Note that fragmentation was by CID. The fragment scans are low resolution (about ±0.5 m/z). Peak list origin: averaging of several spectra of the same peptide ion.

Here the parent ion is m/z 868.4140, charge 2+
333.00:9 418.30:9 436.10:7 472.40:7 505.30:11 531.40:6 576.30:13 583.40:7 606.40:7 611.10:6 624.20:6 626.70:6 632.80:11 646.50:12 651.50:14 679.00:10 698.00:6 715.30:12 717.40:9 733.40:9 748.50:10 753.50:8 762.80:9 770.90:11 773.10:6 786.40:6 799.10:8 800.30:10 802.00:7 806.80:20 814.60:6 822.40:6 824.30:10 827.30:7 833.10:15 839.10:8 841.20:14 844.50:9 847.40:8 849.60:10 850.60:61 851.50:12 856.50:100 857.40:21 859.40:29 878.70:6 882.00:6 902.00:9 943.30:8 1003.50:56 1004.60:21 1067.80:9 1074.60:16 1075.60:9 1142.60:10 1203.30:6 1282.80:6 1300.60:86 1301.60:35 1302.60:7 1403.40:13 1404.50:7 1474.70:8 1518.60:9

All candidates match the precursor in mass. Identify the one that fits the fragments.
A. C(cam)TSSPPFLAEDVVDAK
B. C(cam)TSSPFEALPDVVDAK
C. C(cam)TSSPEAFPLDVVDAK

Answer: C

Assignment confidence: 0.99
Ions assigned:
- 333.00: y3
- 418.30: b4-H2O
- 436.10: b4
- 505.30: a5
- 531.40: y5
- 646.50: y6
- 715.30: b7-H2O
- 733.40: b7
- 856.50: y8
- 857.40: y8 isotope
- 859.40: precursor-H2O++
- 1003.50: y9
- 1004.60: y9 isotope
- 1074.60: y10
- 1075.60: y10 isotope
- 1282.80: y12-H2O
- 1300.60: y12
- 1301.60: y12 isotope
- 1403.40: b13
- 1404.50: b13 isotope
- 1474.70: y14
- 1518.60: b14